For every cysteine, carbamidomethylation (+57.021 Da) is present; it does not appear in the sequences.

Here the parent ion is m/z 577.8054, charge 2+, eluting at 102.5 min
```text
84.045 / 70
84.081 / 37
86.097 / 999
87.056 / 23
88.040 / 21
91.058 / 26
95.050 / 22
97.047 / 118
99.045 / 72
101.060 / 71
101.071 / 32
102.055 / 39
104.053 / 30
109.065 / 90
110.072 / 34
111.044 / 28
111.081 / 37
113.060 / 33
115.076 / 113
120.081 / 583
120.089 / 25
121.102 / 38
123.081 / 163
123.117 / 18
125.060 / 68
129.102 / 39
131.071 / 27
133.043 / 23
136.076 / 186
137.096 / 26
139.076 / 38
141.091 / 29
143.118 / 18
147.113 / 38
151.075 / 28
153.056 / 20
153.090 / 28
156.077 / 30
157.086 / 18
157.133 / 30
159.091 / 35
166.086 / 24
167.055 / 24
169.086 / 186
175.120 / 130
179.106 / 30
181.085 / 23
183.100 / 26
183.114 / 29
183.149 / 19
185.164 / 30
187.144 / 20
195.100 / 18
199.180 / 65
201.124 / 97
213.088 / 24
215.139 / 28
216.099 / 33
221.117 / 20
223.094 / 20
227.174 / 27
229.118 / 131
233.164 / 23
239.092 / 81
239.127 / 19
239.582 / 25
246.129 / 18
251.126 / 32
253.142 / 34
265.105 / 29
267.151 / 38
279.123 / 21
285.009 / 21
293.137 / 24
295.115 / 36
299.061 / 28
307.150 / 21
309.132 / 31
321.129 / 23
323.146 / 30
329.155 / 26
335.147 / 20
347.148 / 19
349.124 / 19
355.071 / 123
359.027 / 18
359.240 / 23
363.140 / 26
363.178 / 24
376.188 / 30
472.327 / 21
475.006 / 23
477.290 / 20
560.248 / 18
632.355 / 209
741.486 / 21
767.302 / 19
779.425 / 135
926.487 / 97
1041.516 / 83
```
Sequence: LDFFCILAR
Certainty: 0.99
PTMs: only the fixed ones | Chemical formula: C54H83N13O13S | Error: +0.7 ppm | Intensity explained: 45% | Backbone bonds with an ion: 7 of 8 | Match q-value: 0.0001 | Protein match: Uncharacterized protein (GL50803_0010608, A8BP52) | Position in protein: 372-380
Fragment ions: immonium L/I 86.097, immonium D 88.040, immonium F 120.081, immonium C(cam) 133.043, y1 175.120, int(IL-CO) 199.180, a2 201.124, int(IL) 227.174, b2 229.118, y3 359.240, b3 376.188, y4 472.327, y5 632.355, y6 779.425, y7 926.487, y8 1041.516

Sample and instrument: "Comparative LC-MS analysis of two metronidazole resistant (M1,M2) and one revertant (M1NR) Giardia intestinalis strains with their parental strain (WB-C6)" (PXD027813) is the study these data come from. Species of origin: Giardia lamblia ATCC 50803. Recorded for this sample: material: trophozoite cells; medium: TYI-S-33; strain: WB-C6; genotype: parental, metronidazole sensitive. Cleaved with trypsin. Run on Q Exactive Plus, fragmented with HCD.